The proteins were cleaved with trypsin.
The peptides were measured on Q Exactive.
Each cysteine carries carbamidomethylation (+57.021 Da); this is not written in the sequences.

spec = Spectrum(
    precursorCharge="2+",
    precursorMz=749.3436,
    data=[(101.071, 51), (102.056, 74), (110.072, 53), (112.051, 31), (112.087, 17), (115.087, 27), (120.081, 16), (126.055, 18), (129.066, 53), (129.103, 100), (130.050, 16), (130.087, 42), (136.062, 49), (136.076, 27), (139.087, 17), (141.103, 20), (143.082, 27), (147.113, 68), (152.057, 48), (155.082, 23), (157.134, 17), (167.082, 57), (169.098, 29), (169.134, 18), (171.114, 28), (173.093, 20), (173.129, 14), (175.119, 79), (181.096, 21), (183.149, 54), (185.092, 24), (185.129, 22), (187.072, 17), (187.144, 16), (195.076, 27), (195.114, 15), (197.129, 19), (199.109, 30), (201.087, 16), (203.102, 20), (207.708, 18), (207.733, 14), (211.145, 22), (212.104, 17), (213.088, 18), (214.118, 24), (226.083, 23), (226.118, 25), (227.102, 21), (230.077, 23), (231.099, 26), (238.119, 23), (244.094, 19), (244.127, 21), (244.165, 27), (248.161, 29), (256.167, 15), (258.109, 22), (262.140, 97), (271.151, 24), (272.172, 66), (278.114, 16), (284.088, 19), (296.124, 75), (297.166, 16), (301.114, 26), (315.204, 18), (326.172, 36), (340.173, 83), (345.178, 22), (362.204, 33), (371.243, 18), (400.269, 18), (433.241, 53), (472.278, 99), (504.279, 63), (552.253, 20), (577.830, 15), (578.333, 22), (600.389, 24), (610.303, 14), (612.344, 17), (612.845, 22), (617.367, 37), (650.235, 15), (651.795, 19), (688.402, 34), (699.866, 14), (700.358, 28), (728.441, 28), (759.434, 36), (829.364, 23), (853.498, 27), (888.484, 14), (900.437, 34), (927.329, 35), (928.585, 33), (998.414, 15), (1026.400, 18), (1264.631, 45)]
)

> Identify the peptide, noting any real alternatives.
RNS[Phospho]PDYNVPIDK (very high)

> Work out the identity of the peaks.
147.11: y1, 262.14: y2, 472.28: y4, 271.15: b2, 650.24: b5, 927.33: b7, 1026.40: b8, 129.10: y1-H2O, 130.09: y1-NH3, 244.13: y2-H2O, 340.17: b3-H3PO4, 552.25: b5-H3PO4, 829.36: b7-H3PO4, 998.41: a8, 700.36: prec-H3PO4^2, 112.09: imm. R-NH3, 136.08: imm. Y

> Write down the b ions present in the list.
b2, b5, b7 and b8.

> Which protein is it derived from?
NADH-ubiquinone oxidoreductase 21 kDa subunit, mitochondrial (nuo-21, P25711), residues 67 to 78.

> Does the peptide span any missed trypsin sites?
The peptide has 1, after R1.

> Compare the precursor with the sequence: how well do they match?
+4.4 ppm, based on a calculated m/z of 749.3403.